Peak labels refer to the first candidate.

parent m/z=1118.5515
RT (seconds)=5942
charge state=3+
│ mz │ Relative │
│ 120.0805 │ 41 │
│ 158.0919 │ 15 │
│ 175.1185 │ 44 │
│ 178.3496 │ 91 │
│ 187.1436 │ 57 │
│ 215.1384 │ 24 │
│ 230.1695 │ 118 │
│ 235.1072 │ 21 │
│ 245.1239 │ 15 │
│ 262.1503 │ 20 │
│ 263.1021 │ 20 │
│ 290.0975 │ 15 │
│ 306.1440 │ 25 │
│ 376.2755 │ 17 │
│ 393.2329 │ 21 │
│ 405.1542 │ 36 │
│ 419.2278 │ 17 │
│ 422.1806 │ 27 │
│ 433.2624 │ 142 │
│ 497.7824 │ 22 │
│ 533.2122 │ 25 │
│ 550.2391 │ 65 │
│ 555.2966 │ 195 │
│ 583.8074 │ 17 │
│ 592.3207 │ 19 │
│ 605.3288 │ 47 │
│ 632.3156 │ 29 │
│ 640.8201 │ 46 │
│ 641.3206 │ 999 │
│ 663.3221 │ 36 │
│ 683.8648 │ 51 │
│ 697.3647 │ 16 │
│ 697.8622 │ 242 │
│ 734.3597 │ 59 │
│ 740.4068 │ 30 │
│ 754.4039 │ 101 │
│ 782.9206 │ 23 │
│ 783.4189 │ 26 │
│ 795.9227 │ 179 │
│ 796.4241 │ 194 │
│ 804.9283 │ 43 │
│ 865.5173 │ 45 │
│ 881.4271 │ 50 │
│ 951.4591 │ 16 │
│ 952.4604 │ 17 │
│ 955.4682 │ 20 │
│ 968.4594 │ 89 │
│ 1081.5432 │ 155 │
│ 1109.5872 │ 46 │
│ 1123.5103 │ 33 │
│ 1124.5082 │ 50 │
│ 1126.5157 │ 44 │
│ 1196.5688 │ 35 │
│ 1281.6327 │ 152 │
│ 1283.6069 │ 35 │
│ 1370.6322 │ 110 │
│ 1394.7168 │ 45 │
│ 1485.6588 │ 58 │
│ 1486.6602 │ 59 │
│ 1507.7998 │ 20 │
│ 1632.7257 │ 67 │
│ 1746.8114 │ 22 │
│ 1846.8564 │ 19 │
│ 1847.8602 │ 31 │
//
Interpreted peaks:
y_1+: 175.1185
y_2+: 262.1503
y_3+: 422.1806
y_4+: 550.2391
y_5+: 663.3221
y_6+: 734.3597
y_7+: 881.4271
y_8+: 968.4594
y_9+: 1081.5432
y_10+: 1196.5688
y_11+: 1283.6069
y_12+: 1370.6322
y_13+: 1485.6588
y_14+: 1632.7257
y_16+: 1846.8564
b_1+: 393.2329
b_3+: 865.5173
b_3++: 433.2624
b_4++: 497.7824
b_5+: 1109.5872
b_5++: 555.2966
b_6++: 583.8074
b_7+: 1281.6327
b_7++: 641.3206
b_8+: 1394.7168
b_8++: 697.8622
b_9+: 1507.7998
b_9++: 754.4039
b_10++: 804.9283
y_1-NH3+: 158.0919
y_2-NH3+: 245.1239
y_3-NH3+: 405.1542
y_4-NH3+: 533.2122
b_7-H2O++: 632.3156
b_10-H2O++: 795.9227
internal-IT-CO: 187.1436
internal-IT: 215.1384
internal-SF: 235.1072
internal-FD: 263.1021
internal-DSS: 290.0975
internal-SFA: 306.1440
internal-LSFA: 419.2278
Imm-F: 120.0805
cleaved tag: 230.1695
b_10-H2O++ iso1: 796.4241
y_13+ iso1: 1486.6602
y_16+ iso1: 1847.8602
Match: [TMT6plex]-YK[TMT6plex]DEDGDLITIFDSSDLSFAIQC[Carbamidomethyl]SR - firm, 99%
Modifications: a TMT 6/10/11-plex tag on the N-terminus, a TMT 6/10/11-plex tag on K2 and carbamidomethylation on C23
Molecular formula: C141[13C]8H231N33[15N]2O50S
Mass error: -6.3 ppm
Matched intensity: 87%
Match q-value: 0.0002
Precursor neutral mass: 3352.633 Da
Order not fixed by the main ion series: K2-D3

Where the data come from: The study's record names Homo sapiens and Mus musculus. The peptides result from digestion with trypsin. The spectra come from LTQ Orbitrap, and fragmentation was by HCD.